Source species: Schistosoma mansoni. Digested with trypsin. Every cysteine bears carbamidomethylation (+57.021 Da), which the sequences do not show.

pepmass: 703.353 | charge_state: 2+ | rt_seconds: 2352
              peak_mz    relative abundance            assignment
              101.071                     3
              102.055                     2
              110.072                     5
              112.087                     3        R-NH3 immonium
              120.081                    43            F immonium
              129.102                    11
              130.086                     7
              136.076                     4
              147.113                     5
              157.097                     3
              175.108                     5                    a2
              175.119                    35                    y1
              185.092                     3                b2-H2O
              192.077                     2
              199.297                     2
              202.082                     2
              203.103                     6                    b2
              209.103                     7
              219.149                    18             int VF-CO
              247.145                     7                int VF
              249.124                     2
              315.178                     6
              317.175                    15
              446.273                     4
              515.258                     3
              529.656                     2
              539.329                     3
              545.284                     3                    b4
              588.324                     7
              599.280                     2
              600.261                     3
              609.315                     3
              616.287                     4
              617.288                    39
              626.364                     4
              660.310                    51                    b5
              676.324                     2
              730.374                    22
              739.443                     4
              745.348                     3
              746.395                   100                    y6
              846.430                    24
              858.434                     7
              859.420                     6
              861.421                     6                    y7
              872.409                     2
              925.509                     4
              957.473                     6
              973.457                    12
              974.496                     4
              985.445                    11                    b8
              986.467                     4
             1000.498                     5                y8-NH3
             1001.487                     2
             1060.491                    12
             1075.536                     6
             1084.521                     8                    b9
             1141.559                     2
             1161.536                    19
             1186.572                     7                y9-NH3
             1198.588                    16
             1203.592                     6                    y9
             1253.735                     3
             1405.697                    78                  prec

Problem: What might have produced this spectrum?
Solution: TTWRDPNNVFR, 0.99

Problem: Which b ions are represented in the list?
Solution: b2, b4, b5, b8 and b9.

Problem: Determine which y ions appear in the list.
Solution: y1, y6, y7 and y9.

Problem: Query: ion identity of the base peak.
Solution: At m/z 746.395 the ion is y6, which denotes the last 6 residues (PNNVFR), charge 1+.